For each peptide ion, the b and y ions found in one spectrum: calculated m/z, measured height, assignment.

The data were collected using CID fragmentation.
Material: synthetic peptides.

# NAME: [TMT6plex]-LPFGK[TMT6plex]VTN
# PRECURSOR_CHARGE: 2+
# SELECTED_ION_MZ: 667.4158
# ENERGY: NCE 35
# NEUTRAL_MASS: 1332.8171
m/z	int	ion
343.2543	0.57	b1
440.3070	0.01	b2
496.2923	0.16	y7^2
501.3311	0.12	b5^2
550.8652	0.22	b6^2
587.3754	0.06	b3
601.3891	0.19	b7^2
644.3969	0.03	b4
690.4348	0.02	y4
747.4562	0.06	y5
894.5247	0.03	y6
991.5774	1.00	y7

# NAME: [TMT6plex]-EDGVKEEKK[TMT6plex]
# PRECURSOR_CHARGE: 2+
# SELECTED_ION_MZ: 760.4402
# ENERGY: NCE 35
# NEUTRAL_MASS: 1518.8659
m/z	int	ion
359.2128	0.03	b1
376.2757	0.56	y1
445.7791	0.03	y5^2
474.2397	1.00	b2
504.3707	0.44	y2
572.8060	0.02	b8^2
630.3297	0.16	b4
887.4672	0.01	b6
890.5508	0.01	y5
1016.5098	0.32	b7
1046.6407	0.86	y7
1144.6047	0.46	b8
1161.6677	0.05	y8

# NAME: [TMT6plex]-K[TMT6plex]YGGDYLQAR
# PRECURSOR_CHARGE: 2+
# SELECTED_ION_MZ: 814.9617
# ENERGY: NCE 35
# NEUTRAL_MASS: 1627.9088
m/z	int	ion
487.2987	0.02	y4
490.2843	0.11	b5^2
571.8160	0.04	b6^2
587.4281	0.16	b1
628.3580	0.08	b7^2
650.3621	1.00	y5
692.3873	0.24	b8^2
727.9058	0.17	b9^2
750.4915	0.07	b2
765.3890	0.04	y6
807.5129	0.01	b3
822.4105	0.02	y7
864.5344	0.02	b4
879.4319	0.07	y8
979.5613	0.94	b5
1042.4952	0.16	y9
1142.6246	0.03	b6
1255.7087	0.04	b7
1383.7672	0.05	b8
1454.8044	0.11	b9

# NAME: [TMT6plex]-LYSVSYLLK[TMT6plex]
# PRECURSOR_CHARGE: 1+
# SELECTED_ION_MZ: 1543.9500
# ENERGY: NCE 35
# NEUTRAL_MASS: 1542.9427
m/z	int	ion
489.3598	0.11	y2
506.3176	0.06	b2
593.3496	0.12	b3
602.4438	0.12	y3
692.4180	0.19	b4
765.5072	0.11	y4
779.4501	0.24	b5
852.5392	0.25	y5
942.5134	0.35	b6
951.6076	0.09	y6
1038.6396	0.17	y7
1055.5974	1.00	b7
1168.6815	0.66	b8
1201.7030	0.21	y8